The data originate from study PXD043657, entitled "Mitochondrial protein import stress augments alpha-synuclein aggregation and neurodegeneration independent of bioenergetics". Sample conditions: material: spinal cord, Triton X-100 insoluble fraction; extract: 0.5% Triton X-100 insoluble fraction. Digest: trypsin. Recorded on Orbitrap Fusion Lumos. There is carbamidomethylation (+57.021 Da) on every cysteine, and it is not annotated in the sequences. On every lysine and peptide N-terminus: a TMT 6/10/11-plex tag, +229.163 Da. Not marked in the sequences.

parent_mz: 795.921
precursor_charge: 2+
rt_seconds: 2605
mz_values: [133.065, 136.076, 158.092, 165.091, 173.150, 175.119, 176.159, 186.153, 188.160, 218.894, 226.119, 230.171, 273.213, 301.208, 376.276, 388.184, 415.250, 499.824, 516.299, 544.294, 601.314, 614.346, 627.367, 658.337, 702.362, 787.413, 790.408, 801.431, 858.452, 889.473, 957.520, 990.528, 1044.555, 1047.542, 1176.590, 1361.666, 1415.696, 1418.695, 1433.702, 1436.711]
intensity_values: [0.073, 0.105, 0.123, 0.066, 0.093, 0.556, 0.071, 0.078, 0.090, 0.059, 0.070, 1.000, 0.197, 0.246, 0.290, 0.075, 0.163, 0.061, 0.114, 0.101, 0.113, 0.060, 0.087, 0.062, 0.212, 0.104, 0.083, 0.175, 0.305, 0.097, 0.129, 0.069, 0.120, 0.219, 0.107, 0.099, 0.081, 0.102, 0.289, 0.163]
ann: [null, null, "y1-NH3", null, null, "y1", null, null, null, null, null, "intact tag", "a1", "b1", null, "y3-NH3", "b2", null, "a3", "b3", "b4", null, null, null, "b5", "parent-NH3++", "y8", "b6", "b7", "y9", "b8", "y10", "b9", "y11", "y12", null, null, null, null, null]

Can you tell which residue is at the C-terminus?
It is arginine (R).

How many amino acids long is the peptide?
Peptide length = 14 residues.

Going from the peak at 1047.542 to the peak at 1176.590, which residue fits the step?
With a residue mass of 129.043, glutamate (E) matches the gap of 129.048.

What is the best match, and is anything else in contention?
ANEGTVGVSAATER [near certain]

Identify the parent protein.
Alkaline phosphatase, tissue-nonspecific isozyme (Alpl, P09242), residues 123 to 136; number of other genes with the same peptide: 1.

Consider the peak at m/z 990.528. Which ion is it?
m/z 990.528 corresponds to y10, i.e. the last 10 residues (TVGVSAATER), charge 1+.